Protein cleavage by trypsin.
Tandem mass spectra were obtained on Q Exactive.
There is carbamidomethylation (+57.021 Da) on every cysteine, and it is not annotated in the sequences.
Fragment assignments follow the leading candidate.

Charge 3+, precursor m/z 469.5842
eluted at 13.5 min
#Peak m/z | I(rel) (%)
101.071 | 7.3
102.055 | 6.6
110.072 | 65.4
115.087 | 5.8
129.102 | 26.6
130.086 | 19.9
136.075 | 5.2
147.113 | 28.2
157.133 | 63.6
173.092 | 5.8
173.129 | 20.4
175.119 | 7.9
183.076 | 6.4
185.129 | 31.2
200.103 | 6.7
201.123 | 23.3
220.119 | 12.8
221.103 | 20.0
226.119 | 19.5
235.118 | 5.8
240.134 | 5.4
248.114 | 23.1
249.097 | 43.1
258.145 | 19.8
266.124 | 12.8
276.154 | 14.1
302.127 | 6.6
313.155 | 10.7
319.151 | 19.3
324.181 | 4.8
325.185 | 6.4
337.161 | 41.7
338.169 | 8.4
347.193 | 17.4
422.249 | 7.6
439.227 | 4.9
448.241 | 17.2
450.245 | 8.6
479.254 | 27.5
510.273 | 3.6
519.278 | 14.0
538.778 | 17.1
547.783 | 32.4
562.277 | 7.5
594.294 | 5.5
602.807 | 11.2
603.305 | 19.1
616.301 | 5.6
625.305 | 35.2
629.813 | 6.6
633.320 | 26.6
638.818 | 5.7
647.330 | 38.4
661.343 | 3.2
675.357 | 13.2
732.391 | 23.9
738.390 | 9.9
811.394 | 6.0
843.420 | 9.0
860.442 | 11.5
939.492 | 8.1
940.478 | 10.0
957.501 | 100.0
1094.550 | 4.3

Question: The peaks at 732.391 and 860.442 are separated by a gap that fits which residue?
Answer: Here the gap is 128.051, a match for glutamine (Q) with its residue mass of 128.059.

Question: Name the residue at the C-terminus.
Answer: Lysine, i.e. K.

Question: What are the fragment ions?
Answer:
101.071,imm(Q)
102.055,imm(E)
110.072,imm(H)
129.102,y1-H2O
130.086,y1-NH3
147.113,y1
157.133,a2
173.092,int AT
185.129,b2
200.103,int AQ
226.119,int PQ
235.118,int HP
258.145,y2-H2O
266.124,int QH
276.154,y2
325.185,int PQV
337.161,int AQH
347.193,y3
422.249,a4
439.227,int PQVN
448.241,y4
450.245,b4
479.254,y9²⁺
519.278,y5
538.778,y10-H2O²⁺
547.783,y10²⁺
602.807,y11-H2O²⁺
603.305,y11-NH3²⁺
616.301,y6-NH3
633.320,y6
638.818,y12-NH3²⁺
647.330,y12²⁺
675.357,b6
732.391,y7
843.420,y8-NH3
860.442,y8
939.492,y9-H2O
940.478,y9-NH3
957.501,y9
1094.550,y10

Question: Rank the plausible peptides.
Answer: LAQHPQVNATAEK
Reliability: 99%
Close rivals: none